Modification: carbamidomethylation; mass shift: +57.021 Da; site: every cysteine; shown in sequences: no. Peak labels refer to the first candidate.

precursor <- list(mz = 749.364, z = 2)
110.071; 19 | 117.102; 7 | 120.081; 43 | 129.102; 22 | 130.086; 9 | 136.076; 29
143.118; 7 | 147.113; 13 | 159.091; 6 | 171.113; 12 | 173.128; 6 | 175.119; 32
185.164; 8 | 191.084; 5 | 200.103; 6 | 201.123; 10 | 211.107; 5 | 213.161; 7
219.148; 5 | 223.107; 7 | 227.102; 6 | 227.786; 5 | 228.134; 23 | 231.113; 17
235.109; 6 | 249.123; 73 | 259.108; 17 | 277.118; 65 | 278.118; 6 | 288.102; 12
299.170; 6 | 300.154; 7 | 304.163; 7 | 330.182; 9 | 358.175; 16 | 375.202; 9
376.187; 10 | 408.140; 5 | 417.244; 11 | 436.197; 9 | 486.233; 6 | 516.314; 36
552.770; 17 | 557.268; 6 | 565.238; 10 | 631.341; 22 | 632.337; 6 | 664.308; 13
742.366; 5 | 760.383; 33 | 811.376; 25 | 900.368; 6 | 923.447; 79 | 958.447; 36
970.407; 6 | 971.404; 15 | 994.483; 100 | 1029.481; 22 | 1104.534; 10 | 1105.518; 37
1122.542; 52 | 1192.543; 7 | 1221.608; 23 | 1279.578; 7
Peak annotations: 120.081 = Imm-F | 136.076 = Imm-Y | 175.119 = y1 | 185.164 = int(VL-CO) | 200.103 = int(QA) | 213.161 = int(VL) | 228.134 = int(VQ) | 235.109 = int(AY) | 249.123 = a2 | 259.108 = b2-H2O | 277.118 = b2 | 299.170 = int(VQA) | 304.163 = y2 | 358.175 = b3-H2O | 375.202 = int(FVQ) | 376.187 = b3 | 408.140 = int(YED) | 417.244 = y3 | 486.233 = b4-H2O | 516.314 = y4 | 552.770 = y9-H2O++ | 557.268 = b5-H2O | 631.341 = y5 | 742.366 = y6-H2O | 760.383 = y6 | 923.447 = y7 | 994.483 = y8 | 1104.534 = y9-H2O | 1105.518 = y9-NH3 | 1122.542 = y9 | 1221.608 = y10
Suggested sequence: EFVQAYEDVLER [confident]
Chemical formula: C67H100N16O23; Intensity explained: 69%; Cleavages seen: 10 of 11; Precursor neutral mass: 1496.713 Da; Order not fixed by the main ion series: E1-F2

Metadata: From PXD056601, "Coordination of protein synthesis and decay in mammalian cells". This sample is of Mus musculus origin. The protease here was trypsin. Data were collected with HCD fragmentation on Orbitrap Exploris 480.